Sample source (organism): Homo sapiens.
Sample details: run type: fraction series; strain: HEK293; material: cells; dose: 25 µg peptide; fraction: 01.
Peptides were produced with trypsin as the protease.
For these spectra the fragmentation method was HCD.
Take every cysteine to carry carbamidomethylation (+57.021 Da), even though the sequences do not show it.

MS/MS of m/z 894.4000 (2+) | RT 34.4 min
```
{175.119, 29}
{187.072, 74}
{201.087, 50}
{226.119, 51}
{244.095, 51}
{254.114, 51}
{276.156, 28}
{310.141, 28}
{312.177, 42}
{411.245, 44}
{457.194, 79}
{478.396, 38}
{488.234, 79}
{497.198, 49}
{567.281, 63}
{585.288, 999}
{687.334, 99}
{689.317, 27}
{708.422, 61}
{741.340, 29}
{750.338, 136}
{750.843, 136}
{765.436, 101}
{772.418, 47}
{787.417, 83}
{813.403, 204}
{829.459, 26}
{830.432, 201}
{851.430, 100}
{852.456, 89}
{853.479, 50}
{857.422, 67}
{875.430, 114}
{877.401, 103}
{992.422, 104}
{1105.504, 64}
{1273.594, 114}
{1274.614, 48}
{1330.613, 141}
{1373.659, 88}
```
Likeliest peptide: EAAGEGPALYEDPPDQ[Deamidated]K (0.99)
Chemical formula: C77H114N18O31; Calculated monoisotopic mass: 1786.7897 Da; Share of listed intensity explained: 49%
Annotation: 187.072 = internal GE | 201.087 = b2 | 226.119 = internal GPA | 244.095 = internal GEG | 254.114 = b3-H2O | 276.156 = y2 | 310.141 = internal DPP | 488.234 = y4 | 497.198 = b6-H2O | 567.281 = y5-H2O | 585.288 = y5 | 689.317 = internal PALYED | 992.422 = y8 | 1105.504 = y9 | 1273.594 = y11 | 1330.613 = y12